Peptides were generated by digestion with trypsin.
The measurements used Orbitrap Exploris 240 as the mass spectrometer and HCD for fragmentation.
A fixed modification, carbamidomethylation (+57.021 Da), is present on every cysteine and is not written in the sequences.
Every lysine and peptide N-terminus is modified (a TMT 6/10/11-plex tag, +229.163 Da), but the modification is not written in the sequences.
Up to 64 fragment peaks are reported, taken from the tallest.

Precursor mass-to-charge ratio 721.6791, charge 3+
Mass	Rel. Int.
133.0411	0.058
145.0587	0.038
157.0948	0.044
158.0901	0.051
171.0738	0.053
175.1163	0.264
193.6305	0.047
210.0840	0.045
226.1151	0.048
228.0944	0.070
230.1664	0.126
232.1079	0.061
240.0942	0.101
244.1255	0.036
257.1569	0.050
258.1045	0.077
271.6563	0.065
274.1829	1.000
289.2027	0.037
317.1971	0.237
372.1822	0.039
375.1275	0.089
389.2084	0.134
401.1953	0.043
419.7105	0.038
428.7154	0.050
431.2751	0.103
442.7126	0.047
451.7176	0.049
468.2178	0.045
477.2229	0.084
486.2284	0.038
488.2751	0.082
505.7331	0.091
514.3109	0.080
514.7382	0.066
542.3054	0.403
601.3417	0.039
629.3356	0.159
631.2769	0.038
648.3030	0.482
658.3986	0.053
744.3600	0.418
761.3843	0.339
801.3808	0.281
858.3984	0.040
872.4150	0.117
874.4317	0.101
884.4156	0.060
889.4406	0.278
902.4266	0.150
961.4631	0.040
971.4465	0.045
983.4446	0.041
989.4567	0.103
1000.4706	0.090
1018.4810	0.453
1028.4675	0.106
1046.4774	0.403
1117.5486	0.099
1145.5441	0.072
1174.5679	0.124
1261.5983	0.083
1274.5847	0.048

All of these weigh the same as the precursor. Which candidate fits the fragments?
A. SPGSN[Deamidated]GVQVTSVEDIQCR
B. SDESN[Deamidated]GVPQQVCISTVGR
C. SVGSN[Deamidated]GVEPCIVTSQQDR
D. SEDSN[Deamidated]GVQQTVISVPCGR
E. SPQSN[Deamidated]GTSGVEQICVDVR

E (SPQSN[Deamidated]GTSGVEQICVDVR). Match counts for b and y ions: 3 for A, 3 for B, 2 for C, 3 for D and 21 for E.

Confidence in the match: 0.99
Labelled peaks: 175.1163: y(1), 274.1829: y(2), 389.2084: y(3), 488.2751: y(4), 648.3030: y(5), 761.3843: y(6), 889.4406: y(7), 1018.4810: y(8), 1117.5486: y(9), 1174.5679: y(10), 1261.5983: y(11), 317.1971: b(1), 542.3054: b(3), 629.3356: b(4), 744.3600: b(5), 801.3808: b(6), 902.4266: b(7), 989.4567: b(8), 1046.4774: b(9), 1145.5441: b(10), 1274.5847: b(11), 158.0901: y(1)-NH3, 257.1569: y(2)-NH3, 372.1822: y(3)-NH3, 631.2769: y(5)-NH3, 872.4150: y(7)-NH3, 1000.4706: y(8)-H2O, 884.4156: b(7)-H2O, 971.4465: b(8)-H2O, 1028.4675: b(9)-H2O, 289.2027: a(1), 514.3109: a(3), 601.3417: a(4), 874.4317: a(7), 961.4631: a(8), 145.0587: internal SG, 157.0948: internal GV, 226.1151: internal PQ, 240.0942: internal EQ-H2O, 244.1255: internal SGV, 258.1045: internal EQ, 375.1275: internal CVD, 133.0411: imm(C(cam)), 230.1664: tag ion